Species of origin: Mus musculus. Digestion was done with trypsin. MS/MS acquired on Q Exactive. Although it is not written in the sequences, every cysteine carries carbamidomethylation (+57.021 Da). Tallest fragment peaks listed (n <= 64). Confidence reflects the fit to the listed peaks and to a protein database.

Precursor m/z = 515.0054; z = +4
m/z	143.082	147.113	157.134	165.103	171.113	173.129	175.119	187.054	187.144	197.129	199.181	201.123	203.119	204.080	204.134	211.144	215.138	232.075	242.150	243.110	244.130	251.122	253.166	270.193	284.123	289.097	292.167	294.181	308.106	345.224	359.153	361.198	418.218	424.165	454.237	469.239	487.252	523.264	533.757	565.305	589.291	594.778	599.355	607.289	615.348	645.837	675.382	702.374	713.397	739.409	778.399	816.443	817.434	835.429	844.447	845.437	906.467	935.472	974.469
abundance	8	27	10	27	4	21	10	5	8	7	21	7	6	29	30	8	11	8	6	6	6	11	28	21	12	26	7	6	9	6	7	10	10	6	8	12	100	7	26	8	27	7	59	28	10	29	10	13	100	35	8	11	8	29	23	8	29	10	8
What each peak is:
y1 +K: 147.113
y2 +G: 204.134
y5 +PGE: 487.252
y5^2: 244.130
y6 +K: 615.348
y7 +Y: 778.399
y8 +G: 835.429
y8^2: 418.218
y9 +A: 906.467
y10^2 +C: 533.757
y11^2 +F: 607.289
b2 +IR: 270.193
b5 +ITD: 599.355
b6 +N: 713.397
b7 +M: 844.447
y5-H2O: 469.239
y8-H2O: 817.434
b2-NH3: 253.166
b8-NH3: 974.469
a7: 816.443
IT-CO internal: 187.144
IT-H2O internal: 197.129
CA-CO internal: 204.080
IT internal: 215.138
CA internal: 232.075
PGE internal: 284.123
CAG internal: 289.097
YK internal: 292.167
FC internal: 308.106
Best candidate: IRITDNMFCAGYKPGEGK 99%
Modified residues: only the fixed ones | Monoisotopic mass: 2055.9870 Da | Precursor mass error: +2.7 ppm | Matched intensity: 67% | Backbone bonds with an ion: 12 of 17 | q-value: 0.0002 | Neutral mass: 2055.992 Da